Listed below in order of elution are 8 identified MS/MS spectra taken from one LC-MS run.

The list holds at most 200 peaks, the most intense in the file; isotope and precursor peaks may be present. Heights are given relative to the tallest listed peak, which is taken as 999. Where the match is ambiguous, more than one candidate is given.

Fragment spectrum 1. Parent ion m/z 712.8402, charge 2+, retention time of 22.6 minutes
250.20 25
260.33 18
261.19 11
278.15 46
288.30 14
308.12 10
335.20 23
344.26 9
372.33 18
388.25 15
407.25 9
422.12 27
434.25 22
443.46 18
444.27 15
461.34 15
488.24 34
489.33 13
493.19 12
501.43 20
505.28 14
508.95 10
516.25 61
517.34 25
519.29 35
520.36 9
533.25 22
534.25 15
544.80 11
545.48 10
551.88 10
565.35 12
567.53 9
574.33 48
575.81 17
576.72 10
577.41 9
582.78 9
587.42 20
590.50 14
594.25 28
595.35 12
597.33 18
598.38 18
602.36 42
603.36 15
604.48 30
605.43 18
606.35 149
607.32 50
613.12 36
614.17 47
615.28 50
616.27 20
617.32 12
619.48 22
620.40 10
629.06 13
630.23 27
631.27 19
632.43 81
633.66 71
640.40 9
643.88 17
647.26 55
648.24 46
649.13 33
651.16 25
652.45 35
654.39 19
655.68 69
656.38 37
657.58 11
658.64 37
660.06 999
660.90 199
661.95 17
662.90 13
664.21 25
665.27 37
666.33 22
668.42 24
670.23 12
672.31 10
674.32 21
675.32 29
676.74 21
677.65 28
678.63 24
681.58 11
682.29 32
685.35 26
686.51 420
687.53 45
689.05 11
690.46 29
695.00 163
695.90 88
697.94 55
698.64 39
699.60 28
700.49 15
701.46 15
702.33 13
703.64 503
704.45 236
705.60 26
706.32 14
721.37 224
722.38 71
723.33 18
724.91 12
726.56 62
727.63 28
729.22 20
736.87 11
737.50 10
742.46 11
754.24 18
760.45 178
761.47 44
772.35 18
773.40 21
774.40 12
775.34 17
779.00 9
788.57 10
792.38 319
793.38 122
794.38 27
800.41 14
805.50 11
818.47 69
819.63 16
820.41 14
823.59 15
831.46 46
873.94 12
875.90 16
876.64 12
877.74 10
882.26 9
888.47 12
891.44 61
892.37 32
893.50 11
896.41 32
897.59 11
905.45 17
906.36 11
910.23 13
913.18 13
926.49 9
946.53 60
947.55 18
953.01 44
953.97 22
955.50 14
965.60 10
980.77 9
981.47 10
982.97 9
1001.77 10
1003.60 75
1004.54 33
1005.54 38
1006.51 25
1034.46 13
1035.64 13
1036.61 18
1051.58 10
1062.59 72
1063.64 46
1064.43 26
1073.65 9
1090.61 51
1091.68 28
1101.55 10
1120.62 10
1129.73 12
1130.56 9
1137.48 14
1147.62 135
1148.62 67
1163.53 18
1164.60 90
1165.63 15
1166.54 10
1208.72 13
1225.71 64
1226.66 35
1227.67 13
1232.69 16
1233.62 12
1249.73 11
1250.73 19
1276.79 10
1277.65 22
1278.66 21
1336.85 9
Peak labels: [(250.20, "a2"), (278.15, "b2"), (335.20, "b3"), (594.25, "b6"), (595.35, "b6+i"), (602.36, "y5"), (603.36, "y5+i"), (665.27, "b7"), (686.51, "y6-NH3"), (687.53, "y6-NH3+i"), (722.38, "b8"), (723.33, "b8+i"), (760.45, "y7"), (761.47, "y7+i"), (831.46, "y8"), (896.41, "a10"), (946.53, "y9"), (947.55, "y9+i"), (1003.60, "y10"), (1004.54, "y10+i"), (1090.61, "y11"), (1091.68, "y11+i"), (1147.62, "y12"), (1148.62, "y12+i")]
Sequence: NYGSGN(+0.98)AGTTNVLR
How sure: secure, 99%
Close rivals: none found

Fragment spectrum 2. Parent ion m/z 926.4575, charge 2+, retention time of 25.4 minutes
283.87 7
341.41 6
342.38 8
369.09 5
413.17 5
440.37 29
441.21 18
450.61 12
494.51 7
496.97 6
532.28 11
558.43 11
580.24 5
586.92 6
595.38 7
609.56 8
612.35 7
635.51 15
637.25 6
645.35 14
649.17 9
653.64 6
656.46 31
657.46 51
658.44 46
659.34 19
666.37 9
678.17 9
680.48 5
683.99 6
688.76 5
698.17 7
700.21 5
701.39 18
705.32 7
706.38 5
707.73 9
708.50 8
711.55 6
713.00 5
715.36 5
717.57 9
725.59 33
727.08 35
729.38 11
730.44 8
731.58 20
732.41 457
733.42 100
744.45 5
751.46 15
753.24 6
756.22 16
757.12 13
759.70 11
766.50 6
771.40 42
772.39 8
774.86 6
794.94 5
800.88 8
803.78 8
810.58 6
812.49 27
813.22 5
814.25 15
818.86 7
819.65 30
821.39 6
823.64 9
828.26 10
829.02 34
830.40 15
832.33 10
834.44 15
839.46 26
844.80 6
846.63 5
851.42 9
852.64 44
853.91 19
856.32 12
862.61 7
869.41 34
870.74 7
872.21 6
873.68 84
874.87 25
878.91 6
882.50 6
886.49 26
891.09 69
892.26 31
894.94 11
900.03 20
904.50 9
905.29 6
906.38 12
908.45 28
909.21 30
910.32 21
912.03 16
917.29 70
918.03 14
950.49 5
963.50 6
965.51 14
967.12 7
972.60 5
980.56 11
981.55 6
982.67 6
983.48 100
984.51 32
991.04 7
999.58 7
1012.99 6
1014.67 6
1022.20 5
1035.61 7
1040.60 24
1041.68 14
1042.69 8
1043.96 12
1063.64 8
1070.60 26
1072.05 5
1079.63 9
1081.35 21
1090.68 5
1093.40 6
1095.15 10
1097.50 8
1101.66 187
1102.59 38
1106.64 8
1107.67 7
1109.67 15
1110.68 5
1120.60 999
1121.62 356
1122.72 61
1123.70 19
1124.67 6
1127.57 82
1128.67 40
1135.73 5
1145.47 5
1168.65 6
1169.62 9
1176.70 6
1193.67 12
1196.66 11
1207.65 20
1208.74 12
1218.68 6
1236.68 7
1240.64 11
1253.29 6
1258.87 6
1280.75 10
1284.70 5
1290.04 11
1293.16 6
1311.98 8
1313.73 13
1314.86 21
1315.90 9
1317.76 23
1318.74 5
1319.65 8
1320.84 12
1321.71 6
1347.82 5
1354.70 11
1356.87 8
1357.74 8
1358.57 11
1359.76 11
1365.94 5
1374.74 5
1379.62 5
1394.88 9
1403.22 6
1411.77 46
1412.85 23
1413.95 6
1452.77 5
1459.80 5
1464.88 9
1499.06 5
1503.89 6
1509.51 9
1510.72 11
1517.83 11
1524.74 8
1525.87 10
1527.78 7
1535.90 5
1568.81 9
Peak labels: [(440.37, "y4"), (656.46, "y6"), (725.59, "b7"), (771.40, "y7"), (772.39, "y7+i"), (812.49, "y16²⁺"), (852.64, "b9-NH3"), (886.49, "y8"), (983.48, "y9"), (984.51, "y9+i"), (1070.60, "y10"), (1127.57, "y11"), (1128.67, "y11+i"), (1411.77, "y14")]
Sequence: VELVGNIGSPN(+0.98)DTDGVHK
How sure: probable, 90%
Close rivals: none found

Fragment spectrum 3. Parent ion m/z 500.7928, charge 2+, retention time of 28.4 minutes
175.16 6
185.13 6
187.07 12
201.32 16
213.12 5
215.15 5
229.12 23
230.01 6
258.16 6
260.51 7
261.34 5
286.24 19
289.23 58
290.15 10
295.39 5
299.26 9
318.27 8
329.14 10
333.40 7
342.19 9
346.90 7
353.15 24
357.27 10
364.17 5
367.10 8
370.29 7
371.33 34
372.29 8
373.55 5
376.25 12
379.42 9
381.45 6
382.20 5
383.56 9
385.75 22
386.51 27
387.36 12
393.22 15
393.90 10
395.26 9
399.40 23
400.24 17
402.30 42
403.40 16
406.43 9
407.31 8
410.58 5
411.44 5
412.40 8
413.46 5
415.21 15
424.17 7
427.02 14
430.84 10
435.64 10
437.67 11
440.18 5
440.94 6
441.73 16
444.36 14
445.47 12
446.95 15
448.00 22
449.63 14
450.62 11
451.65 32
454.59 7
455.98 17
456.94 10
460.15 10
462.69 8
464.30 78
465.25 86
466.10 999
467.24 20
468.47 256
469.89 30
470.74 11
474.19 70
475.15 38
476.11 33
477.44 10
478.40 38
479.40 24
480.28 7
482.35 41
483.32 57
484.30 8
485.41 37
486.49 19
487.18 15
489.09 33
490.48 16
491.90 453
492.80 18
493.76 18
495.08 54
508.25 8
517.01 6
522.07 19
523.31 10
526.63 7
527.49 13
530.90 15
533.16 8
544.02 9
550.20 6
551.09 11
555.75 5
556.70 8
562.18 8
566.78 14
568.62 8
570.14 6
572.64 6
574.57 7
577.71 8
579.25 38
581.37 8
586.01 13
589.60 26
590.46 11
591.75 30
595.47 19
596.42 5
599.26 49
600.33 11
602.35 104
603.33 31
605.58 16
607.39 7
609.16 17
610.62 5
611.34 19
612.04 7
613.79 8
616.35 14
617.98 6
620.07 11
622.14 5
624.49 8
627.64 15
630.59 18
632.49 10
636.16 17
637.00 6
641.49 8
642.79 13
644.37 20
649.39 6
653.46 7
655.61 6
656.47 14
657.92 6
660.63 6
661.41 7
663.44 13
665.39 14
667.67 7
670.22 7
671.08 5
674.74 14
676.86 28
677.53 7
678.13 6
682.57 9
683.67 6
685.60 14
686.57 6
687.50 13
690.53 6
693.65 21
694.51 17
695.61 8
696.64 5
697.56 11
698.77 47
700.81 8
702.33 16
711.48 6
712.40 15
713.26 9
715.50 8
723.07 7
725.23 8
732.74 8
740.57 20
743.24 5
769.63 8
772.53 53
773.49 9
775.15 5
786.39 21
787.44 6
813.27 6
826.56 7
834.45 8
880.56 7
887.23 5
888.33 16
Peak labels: [(229.12, "b2"), (289.23, "y3"), (371.33, "a4"), (399.40, "b4"), (402.30, "y4"), (403.40, "y4+i"), (482.35, "b5-H2O"), (491.90, "p-H2O²⁺"), (602.35, "y6"), (603.33, "y6+i"), (772.53, "y8"), (773.49, "y8+i")]
Sequence: IN(+0.98)GLTVLGGR
How sure: secure, 98%
Close rivals: none found

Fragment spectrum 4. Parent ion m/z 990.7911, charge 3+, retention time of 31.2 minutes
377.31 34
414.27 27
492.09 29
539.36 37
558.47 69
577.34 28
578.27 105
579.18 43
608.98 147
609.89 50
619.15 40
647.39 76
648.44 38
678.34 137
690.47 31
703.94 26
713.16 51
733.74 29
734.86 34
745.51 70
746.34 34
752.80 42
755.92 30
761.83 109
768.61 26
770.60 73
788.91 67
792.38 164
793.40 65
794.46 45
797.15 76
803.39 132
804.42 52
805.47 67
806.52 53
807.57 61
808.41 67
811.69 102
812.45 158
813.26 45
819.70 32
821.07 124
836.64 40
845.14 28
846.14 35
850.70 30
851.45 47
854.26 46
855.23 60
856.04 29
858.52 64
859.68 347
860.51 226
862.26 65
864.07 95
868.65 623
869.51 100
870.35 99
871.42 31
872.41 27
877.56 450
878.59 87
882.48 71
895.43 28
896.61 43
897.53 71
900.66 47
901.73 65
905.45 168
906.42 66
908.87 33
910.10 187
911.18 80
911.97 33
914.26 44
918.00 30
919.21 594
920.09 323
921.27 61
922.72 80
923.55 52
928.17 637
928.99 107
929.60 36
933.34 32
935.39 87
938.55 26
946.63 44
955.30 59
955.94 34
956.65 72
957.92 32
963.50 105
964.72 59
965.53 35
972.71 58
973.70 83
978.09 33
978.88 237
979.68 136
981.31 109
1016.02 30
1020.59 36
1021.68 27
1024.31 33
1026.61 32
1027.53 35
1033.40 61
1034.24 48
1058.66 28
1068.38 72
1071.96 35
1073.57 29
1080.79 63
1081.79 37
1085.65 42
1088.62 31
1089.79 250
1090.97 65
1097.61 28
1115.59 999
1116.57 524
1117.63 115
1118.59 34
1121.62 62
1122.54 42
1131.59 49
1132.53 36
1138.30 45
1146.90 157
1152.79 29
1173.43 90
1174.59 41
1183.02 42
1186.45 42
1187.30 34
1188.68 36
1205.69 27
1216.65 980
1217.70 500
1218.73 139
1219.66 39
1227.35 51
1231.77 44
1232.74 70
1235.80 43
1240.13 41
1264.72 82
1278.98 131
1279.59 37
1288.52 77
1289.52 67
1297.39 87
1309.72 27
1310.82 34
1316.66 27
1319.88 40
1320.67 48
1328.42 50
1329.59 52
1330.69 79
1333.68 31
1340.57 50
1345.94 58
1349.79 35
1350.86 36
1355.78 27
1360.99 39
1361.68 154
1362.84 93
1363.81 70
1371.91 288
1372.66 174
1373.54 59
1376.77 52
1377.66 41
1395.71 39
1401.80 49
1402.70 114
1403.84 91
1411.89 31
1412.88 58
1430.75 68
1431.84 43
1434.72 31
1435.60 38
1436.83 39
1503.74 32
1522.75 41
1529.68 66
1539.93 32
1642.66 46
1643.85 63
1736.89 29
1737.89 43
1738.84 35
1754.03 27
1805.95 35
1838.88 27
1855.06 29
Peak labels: [(377.31, "y3"), (414.27, "b4"), (608.98, "y10²⁺"), (678.34, "y5"), (792.38, "y6"), (793.40, "y6+i"), (821.07, "b15²⁺"), (868.65, "b16-H2O²⁺"), (877.56, "b16²⁺"), (905.45, "y7"), (906.42, "y7+i"), (919.21, "b17-H2O²⁺"), (928.17, "b17²⁺"), (1089.79, "b20²⁺"), (1097.61, "y9-H2O"), (1115.59, "y9"), (1116.57, "y9+i"), (1146.90, "b21²⁺"), (1216.65, "y10"), (1217.70, "y10+i"), (1278.98, "y22²⁺"), (1297.39, "b23²⁺"), (1371.91, "y24²⁺"), (1430.75, "y12"), (1431.84, "y12+i")]
Sequence: QVSVSTSM(+15.99)EKDESDTITPILNWDDDK as its M+1 isotope
How sure: probable, 85%
Close rivals: something else [outside chance, 15%]

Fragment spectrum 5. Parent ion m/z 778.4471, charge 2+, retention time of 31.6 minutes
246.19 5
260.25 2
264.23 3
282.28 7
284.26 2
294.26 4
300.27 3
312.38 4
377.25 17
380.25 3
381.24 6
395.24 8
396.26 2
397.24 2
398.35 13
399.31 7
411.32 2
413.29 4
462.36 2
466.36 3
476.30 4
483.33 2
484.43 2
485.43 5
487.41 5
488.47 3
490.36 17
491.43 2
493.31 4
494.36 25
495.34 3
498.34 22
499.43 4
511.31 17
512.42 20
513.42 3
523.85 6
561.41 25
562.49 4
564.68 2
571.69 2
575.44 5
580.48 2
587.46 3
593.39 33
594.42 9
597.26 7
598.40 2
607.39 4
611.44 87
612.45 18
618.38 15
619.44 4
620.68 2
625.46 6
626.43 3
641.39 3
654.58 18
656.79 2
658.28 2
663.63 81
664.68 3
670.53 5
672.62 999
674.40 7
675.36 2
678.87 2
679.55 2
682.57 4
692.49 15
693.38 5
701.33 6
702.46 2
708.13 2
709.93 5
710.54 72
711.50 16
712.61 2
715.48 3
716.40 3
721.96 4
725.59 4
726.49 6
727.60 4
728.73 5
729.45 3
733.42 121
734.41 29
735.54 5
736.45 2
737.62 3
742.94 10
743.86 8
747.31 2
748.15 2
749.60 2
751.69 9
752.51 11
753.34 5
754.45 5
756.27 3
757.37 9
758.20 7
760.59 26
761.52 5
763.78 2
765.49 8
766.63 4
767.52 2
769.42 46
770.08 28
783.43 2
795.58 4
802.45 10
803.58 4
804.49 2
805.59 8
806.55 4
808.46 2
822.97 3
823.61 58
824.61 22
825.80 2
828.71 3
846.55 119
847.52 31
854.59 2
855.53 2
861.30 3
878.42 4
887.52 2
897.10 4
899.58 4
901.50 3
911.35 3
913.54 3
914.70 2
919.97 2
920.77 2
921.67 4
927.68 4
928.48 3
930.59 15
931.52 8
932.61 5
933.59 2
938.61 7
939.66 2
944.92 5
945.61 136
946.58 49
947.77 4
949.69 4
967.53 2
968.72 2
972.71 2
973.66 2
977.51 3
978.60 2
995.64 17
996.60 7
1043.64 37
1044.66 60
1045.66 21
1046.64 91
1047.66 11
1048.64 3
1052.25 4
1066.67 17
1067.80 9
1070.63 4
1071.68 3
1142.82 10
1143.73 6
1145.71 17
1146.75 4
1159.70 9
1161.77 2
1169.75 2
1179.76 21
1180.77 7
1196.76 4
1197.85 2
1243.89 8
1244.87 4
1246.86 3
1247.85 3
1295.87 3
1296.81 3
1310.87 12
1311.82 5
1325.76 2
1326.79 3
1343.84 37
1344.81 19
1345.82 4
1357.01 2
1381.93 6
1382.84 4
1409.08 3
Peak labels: [(494.36, "b5-H2O"), (495.34, "b5-H2O+i"), (561.41, "y5"), (562.49, "y5+i"), (593.39, "b6-H2O"), (594.42, "b6-H2O+i"), (611.44, "b6"), (612.45, "b6+i"), (663.63, "y13-H2O²⁺"), (672.62, "y13²⁺"), (710.54, "b7"), (711.50, "b7+i"), (733.42, "y7"), (734.41, "y7+i"), (823.61, "b8"), (824.61, "b8+i"), (846.55, "y8"), (847.52, "y8+i"), (945.61, "y9"), (946.58, "y9+i"), (1044.66, "y10"), (1045.66, "y10+i"), (1179.76, "b12"), (1180.77, "b12+i"), (1343.84, "y13"), (1344.81, "y13+i")]
Sequence: VIPTTVVIN(+0.98)GALMAR
How sure: secure, 98%
Close rivals: none found

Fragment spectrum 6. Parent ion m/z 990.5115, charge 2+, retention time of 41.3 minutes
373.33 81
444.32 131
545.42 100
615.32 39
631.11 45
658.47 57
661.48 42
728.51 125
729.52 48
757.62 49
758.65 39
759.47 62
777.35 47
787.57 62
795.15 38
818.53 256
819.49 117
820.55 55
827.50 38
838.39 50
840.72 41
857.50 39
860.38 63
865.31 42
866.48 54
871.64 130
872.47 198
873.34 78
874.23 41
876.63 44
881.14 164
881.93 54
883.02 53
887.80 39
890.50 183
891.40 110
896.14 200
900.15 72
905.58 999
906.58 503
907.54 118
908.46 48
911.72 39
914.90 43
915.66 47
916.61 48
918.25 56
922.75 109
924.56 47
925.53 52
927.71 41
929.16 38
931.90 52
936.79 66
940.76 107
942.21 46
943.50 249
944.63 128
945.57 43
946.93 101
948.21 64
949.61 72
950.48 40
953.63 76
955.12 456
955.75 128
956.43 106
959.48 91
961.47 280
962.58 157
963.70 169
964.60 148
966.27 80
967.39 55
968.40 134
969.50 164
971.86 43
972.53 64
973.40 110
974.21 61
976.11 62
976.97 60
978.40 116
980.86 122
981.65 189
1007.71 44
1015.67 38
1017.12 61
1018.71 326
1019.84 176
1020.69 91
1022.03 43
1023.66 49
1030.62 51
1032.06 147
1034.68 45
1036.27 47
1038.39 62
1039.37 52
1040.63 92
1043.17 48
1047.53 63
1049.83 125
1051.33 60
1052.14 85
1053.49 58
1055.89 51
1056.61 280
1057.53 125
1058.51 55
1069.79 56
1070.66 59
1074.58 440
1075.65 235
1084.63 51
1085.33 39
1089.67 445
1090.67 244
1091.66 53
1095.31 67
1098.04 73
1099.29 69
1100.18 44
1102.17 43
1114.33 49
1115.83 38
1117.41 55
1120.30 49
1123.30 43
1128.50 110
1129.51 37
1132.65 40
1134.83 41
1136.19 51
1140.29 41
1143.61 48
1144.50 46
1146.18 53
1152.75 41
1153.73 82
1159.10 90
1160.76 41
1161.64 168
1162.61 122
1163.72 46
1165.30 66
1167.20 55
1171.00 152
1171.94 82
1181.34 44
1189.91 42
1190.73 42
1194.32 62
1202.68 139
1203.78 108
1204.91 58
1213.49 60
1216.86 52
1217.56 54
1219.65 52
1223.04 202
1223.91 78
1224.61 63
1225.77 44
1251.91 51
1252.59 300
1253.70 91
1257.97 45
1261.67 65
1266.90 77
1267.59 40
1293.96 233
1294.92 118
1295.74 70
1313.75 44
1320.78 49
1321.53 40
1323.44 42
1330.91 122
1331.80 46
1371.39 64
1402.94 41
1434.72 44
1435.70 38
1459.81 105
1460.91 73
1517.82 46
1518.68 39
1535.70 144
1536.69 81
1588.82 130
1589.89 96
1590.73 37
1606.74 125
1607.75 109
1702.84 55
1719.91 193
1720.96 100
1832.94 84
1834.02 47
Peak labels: [(373.33, "y3"), (444.32, "y4"), (545.42, "y5"), (658.47, "y6"), (777.35, "b7"), (818.53, "y7"), (819.49, "y7+i"), (872.47, "b8-H2O"), (881.14, "y16²⁺"), (890.50, "b8"), (891.40, "b8+i"), (905.58, "y8"), (906.58, "y8+i"), (943.50, "b9-H2O"), (944.63, "b9-H2O+i"), (961.47, "b9"), (962.58, "b9+i"), (1018.71, "y9"), (1019.84, "y9+i"), (1056.61, "b10-H2O"), (1074.58, "b10"), (1075.65, "b10+i"), (1089.67, "y10"), (1090.67, "y10+i"), (1143.61, "b11-H2O"), (1161.64, "b11"), (1162.61, "b11+i"), (1202.68, "y11"), (1203.78, "y11+i"), (1330.91, "y12"), (1331.80, "y12+i"), (1434.72, "b13"), (1435.70, "b13+i"), (1459.81, "y13"), (1460.91, "y13+i"), (1517.82, "b14-H2O"), (1535.70, "b14"), (1536.69, "b14+i"), (1588.82, "b15-H2O or y14"), (1606.74, "b15"), (1607.75, "b15+i"), (1702.84, "b16-NH3"), (1719.91, "b16"), (1720.96, "b16+i"), (1832.94, "b17"), (1834.02, "b17+i")]
Sequence: SMTAEEQLAISC(+57.02)LTAILK as its M+1 isotope
How sure: secure, 99%
Close rivals: none found

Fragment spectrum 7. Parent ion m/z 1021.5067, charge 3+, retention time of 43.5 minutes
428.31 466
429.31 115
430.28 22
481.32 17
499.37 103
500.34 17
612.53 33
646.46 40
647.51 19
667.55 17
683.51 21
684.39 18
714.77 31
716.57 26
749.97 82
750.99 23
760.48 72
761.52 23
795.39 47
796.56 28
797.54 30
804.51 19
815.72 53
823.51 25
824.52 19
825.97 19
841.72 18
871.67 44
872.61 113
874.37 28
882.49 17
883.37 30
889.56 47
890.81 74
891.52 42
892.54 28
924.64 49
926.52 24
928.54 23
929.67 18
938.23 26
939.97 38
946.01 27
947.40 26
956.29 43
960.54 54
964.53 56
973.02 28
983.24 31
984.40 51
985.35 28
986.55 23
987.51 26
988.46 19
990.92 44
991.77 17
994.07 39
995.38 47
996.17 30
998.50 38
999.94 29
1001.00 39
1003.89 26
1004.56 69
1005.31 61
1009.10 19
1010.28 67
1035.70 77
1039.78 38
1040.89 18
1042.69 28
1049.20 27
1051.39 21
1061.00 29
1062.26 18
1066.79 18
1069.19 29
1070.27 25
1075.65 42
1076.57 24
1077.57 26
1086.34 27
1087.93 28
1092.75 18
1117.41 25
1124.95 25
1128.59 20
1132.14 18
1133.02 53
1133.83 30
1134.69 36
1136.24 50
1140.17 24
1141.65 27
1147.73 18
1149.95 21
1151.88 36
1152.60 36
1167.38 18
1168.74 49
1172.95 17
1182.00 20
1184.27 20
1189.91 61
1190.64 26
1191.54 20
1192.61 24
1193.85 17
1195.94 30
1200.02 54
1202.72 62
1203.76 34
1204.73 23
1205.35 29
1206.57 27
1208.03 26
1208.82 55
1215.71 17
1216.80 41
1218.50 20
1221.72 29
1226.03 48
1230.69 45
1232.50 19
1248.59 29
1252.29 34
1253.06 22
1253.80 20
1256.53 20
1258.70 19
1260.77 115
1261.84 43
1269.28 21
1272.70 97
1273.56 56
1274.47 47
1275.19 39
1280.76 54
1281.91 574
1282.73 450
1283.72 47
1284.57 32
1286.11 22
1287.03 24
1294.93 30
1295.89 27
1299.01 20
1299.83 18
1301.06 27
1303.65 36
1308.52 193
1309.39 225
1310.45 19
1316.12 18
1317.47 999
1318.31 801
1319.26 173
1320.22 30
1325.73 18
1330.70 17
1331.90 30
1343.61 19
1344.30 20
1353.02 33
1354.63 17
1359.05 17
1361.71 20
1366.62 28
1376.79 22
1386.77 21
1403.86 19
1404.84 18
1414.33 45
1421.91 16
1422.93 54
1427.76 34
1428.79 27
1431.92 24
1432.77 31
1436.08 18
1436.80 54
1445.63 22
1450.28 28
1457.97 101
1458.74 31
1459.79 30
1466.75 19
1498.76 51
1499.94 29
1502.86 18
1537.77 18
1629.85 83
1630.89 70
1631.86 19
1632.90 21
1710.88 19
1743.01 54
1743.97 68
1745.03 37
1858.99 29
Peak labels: [(428.31, "y4"), (429.31, "y4+i"), (499.37, "y5"), (500.34, "y5+i"), (646.46, "y6"), (647.51, "y6+i"), (683.51, "b7"), (749.97, "b14²⁺"), (760.48, "y7"), (761.52, "y7+i"), (889.56, "y8"), (924.64, "b9"), (960.54, "y9"), (1075.65, "y10"), (1076.57, "y10+i"), (1272.70, "b23-H2O²⁺"), (1280.76, "b12"), (1281.91, "b23²⁺"), (1308.52, "b24-H2O²⁺ or b24-NH3²⁺"), (1317.47, "b24²⁺"), (1427.76, "b13"), (1428.79, "b13+i"), (1457.97, "b27²⁺"), (1498.76, "b14"), (1499.94, "b14+i"), (1629.85, "b15"), (1630.89, "b15+i"), (1743.01, "b16"), (1743.97, "b16+i")]
Sequence: ILGEAQALQDQLM(+15.99)AMIDQDAENFAPLAK as its M+2 isotope
How sure: probable, 85%
Close rivals: ILGEAQALQDQLM(+15.99)AMIDQ(+0.98)DAENFAPLAK as its M+1 isotope [outside chance, 10%]
Deamidation and a 13C precursor both add about 1 Da.

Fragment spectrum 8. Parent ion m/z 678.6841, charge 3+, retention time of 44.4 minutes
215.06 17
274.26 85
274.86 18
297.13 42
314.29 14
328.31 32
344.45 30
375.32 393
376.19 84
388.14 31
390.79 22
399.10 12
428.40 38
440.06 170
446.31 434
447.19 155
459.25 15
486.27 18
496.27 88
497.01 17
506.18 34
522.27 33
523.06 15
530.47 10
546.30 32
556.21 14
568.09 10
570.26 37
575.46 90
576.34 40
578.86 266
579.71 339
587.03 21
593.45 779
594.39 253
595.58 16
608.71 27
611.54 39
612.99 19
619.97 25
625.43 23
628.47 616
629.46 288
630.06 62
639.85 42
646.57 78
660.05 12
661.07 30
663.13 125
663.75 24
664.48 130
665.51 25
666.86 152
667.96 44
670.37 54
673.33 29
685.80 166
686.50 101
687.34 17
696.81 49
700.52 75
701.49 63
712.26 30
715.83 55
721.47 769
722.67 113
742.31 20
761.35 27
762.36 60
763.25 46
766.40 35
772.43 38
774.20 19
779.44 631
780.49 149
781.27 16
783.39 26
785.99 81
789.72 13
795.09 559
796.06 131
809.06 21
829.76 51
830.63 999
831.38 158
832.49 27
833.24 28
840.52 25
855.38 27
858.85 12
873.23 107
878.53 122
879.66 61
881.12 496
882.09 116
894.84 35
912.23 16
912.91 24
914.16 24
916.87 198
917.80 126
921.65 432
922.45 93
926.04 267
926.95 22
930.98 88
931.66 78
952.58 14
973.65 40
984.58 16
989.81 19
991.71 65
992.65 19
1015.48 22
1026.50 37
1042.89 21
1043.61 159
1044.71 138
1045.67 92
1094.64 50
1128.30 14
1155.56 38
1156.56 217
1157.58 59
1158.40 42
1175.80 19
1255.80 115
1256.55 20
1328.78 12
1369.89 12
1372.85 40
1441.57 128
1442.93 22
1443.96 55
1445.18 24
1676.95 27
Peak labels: [(274.26, "y2"), (375.32, "y3"), (376.19, "y3+i"), (428.40, "y4-H2O"), (440.06, "y8²⁺"), (446.31, "y4"), (447.19, "y4+i"), (486.27, "b5"), (496.27, "y9²⁺"), (522.27, "b10²⁺"), (575.46, "y5-H2O"), (578.86, "b11²⁺"), (593.45, "y5"), (594.39, "y5+i"), (628.47, "b12²⁺"), (664.48, "y6"), (665.51, "y6+i"), (685.80, "b13²⁺"), (700.52, "b7"), (721.47, "b14²⁺"), (779.44, "y7"), (780.49, "y7+i"), (785.99, "b15-H2O²⁺"), (795.09, "b15²⁺"), (830.63, "b16²⁺"), (878.53, "y8"), (879.66, "y8+i"), (881.12, "b17²⁺"), (921.65, "b18-H2O²⁺"), (991.71, "y9"), (992.65, "y9+i"), (1026.50, "b10-NH3"), (1043.61, "b10"), (1156.56, "b11"), (1157.58, "b11+i"), (1255.80, "b12")]
Sequence: LAN(+0.98)GETLDDILVDAFATVR
How sure: probable, 90%
Close rivals: none found

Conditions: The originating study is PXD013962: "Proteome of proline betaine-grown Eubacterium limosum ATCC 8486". organism=Eubacterium limosum. Experimental condition: strain: ATCC 8486; material: cells; medium: defined medium with 50 mM proline betaine; treatment: growth substrate proline betaine. Enzyme used for proteolysis: trypsin. Tandem mass spectra were obtained on Orbitrap Fusion. Fragment masses are of low resolution, good to about 0.5 m/z.